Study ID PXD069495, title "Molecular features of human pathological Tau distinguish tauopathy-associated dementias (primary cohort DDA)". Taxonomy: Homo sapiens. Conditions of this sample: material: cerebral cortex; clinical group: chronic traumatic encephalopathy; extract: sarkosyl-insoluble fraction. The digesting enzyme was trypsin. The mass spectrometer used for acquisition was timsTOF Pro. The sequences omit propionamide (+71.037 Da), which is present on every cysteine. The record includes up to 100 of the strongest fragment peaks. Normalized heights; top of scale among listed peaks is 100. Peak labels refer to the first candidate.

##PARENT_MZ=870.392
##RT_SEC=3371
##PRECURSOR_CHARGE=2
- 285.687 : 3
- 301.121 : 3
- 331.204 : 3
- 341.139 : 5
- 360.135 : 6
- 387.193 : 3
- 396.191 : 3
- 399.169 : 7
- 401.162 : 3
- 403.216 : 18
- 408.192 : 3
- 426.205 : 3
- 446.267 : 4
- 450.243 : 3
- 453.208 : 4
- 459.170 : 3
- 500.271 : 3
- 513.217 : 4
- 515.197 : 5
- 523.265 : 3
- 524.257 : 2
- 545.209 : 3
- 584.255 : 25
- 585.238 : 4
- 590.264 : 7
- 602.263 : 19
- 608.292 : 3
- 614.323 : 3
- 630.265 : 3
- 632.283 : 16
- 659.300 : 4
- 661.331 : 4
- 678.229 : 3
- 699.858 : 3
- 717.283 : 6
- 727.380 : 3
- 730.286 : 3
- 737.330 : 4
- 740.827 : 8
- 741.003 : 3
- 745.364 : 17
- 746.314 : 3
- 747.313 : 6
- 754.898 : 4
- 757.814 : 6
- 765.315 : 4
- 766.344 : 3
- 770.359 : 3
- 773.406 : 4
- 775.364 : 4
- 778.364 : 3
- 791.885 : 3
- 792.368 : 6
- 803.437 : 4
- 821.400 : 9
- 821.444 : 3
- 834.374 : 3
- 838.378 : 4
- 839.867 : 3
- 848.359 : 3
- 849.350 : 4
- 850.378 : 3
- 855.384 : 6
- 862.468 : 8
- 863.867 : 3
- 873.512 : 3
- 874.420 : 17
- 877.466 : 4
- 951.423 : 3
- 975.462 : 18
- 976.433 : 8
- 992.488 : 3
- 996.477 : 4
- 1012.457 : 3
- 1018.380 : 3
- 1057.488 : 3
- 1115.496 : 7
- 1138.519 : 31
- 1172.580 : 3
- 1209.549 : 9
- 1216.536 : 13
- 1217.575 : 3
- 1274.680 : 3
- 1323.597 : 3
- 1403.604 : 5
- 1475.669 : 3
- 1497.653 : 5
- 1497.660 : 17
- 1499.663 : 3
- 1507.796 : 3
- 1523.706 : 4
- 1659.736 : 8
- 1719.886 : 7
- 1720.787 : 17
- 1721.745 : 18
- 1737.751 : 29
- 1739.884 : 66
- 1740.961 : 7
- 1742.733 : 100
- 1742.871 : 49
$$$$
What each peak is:
403.216 y3
632.283 y5
745.364 y6
874.420 y7
975.462 y8
1138.519 y9
1209.549 y10
1323.597 y11
1497.653 y12
602.263 b5
765.315 b6
740.827 y12-NH3²⁺
399.169 b3-H2O
513.217 b4-H2O
584.255 b5-H2O
585.238 b5-NH3
747.313 b6-H2O
848.359 b7-H2O
849.350 b7-NH3
737.330 a6
360.135 internal-CNA
Likeliest peptide: EICNAYTELNDPMR [99%]
Formula: C72H114N20O26S2 | Calculated monoisotopic mass: 1738.7655 Da | Backbone bonds with an ion: 9 of 13 | Protein match: Lysine--tRNA ligase (KARS1, Q15046) | Residues: 494-507 | Species: Homo sapiens | Order taken from the database: E1-I2, N10-D11, P12-R14